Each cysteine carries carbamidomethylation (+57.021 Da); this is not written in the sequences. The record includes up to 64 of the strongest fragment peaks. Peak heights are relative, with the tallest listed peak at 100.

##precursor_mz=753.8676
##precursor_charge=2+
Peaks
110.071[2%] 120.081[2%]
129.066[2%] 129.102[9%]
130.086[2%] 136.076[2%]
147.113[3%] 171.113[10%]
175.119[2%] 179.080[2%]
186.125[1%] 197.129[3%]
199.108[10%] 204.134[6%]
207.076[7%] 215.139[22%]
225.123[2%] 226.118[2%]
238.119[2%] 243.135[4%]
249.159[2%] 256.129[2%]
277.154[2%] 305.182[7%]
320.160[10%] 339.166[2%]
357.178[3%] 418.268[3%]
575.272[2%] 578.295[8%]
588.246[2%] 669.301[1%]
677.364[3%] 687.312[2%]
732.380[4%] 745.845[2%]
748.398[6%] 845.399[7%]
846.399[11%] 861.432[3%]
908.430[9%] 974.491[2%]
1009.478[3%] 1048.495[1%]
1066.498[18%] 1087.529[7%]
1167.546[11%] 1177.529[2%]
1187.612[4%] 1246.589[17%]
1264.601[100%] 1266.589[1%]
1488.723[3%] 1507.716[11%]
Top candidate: EIPTGTCAVCITGK
Estimated confidence: confident
Modified residues: only the fixed ones; Theoretical neutral mass: 1505.7218 Da; Backbone bonds with an ion: 12 of 13; From protein: Adenosine kinase (NEMVEDRAFT_v1g163941, A7RXR7); Location: 125-138; Protein's organism: Nematostella vectensis; Stretches of unproven order: E1-I2
Marked peaks:
m/z 147.11: y1
m/z 204.13: y2
m/z 305.18: y3
m/z 418.27: y4
m/z 578.30: y5
m/z 677.36: y6
m/z 748.40: y7
m/z 908.43: y8
m/z 1009.48: y9
m/z 1066.50: y10
m/z 1167.55: y11
m/z 1264.60: y12
m/z 243.14: b2
m/z 129.10: y1-H2O
m/z 130.09: y1-NH3
m/z 186.13: y2-H2O
m/z 1048.50: y10-H2O
m/z 575.27: y11-H2O^2
m/z 1246.59: y12-H2O
m/z 225.12: b2-H2O
m/z 215.14: a2
m/z 171.11: int. AV
m/z 199.11: int. PT
m/z 238.12: int. PTG-H2O
m/z 256.13: int. PTG
m/z 357.18: int. PTGT
m/z 588.25: int. PTGTCA

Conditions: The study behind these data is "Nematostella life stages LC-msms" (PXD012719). Sample from Nematostella vectensis. Cleaved with trypsin. The peptides were measured on Q Exactive. The peak lists were processed by MaxQuant, which moves fragments of known charge to their 1+ m/z.